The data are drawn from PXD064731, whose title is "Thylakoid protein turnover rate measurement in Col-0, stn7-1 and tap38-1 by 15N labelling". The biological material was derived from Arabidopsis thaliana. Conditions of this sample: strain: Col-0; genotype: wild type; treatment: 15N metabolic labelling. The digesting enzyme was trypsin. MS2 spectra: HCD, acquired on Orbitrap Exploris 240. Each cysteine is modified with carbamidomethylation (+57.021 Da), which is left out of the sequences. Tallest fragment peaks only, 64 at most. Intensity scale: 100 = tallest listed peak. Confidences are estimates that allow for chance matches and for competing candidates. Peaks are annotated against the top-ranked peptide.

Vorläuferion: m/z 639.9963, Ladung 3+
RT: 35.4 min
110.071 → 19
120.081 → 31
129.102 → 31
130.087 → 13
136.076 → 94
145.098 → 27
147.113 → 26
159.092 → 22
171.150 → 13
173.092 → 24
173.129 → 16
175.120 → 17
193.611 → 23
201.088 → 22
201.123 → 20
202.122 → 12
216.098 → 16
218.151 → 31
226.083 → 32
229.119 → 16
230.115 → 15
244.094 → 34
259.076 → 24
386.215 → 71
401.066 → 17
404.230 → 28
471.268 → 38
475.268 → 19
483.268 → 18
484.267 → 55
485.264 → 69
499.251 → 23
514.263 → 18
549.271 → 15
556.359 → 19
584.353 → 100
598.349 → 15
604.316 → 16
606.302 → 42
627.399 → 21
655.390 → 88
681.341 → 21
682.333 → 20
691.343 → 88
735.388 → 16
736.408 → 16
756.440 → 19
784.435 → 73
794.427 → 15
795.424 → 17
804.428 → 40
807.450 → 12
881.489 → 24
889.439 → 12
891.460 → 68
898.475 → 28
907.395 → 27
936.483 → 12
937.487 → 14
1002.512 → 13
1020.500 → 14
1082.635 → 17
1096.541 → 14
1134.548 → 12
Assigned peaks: 120.081 = b2-NH3²⁺, 129.102 = y1-H2O, 130.087 = y1-NH3, 147.113 = y1, 159.092 = imm(W), 173.092 = internal-AE-CO, 201.088 = internal-AE, 201.123 = y2-NH3, 216.098 = internal-SAG, 218.151 = y2, 226.083 = internal-EN-H2O, 244.094 = internal-EN, 404.230 = y3, 471.268 = b5, 475.268 = y4, 514.263 = b10²⁺, 549.271 = b11-NH3²⁺, 556.359 = a6, 584.353 = b6, 604.316 = y5, 627.399 = a7, 655.390 = b7, 691.343 = y6, 756.440 = a8, 784.435 = b8, 804.428 = y7, 891.460 = y8, 898.475 = b9, 1020.500 = y9, 1096.541 = b11-H2O, 1134.548 = y10
What it could be:
1. RVSAGLAENQ[+0.9840]SLSEAWAK: 98%
PTMs: deamidation on Q10
Chemical formula: C82H132N24O29
Precursor error: +4.1 ppm
Matched intensity: 55%
Bonds covered: 13 of 17
Protein match: Photosystem II CP47 reaction center protein (psbB, P56777)
Organism: Arabidopsis thaliana